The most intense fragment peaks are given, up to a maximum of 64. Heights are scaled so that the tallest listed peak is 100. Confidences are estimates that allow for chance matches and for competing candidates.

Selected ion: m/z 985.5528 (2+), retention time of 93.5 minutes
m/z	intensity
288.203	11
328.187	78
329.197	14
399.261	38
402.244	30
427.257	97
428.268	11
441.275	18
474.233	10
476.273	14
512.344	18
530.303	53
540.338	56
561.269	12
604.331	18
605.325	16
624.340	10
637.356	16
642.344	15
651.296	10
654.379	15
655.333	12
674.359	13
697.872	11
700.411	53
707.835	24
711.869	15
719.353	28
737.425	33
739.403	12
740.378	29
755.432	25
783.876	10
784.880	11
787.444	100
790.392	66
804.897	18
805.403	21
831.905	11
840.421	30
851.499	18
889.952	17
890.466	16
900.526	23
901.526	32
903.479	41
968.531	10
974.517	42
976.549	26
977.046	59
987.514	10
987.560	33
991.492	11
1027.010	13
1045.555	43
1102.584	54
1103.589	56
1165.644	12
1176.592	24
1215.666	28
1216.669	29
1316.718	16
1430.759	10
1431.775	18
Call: IVDVLNTIDSLSGLQNIR [99%]
PTMs: none
Formula: C85H148N24O29
Calculated mass: 1969.0844 Da
Matched intensity: 56%
Backbone bonds with an ion: 13 of 17
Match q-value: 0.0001
Precursor neutral mass: 1969.091 Da
Order taken from the database: I1-D3, G13-L14, I17-R18
What each peak is:
y(7)	787.444
b(4)	427.257
b(3)	328.187
precursor-NH3(2+)	977.046
y(10) iso1	1103.589
b(5)	540.338
y(10)	1102.584
y(6)	700.411
y(4)	530.303
a(4)	399.261
b(7)-H2O	737.425
y(9)	987.560
y(3)	402.244
y(11) iso1	1216.669
y(11)	1215.666
precursor-H2O(2+)	976.549
b(7)	755.432
y(8)	900.526
a(5)	512.344
y(12)	1316.718
b(6)-NH3	637.356
b(6)	654.379
b(11)-H2O	1165.644
y(2)	288.203
y(13)	1430.759

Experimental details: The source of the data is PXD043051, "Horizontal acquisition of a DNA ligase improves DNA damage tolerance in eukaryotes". Species sampled: Adineta vaga. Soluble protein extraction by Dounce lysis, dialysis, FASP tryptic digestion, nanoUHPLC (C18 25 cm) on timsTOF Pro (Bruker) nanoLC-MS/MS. Sample details: material: whole animal soluble protein extract. Proteolysis was carried out with trypsin. The data come from timsTOF Pro.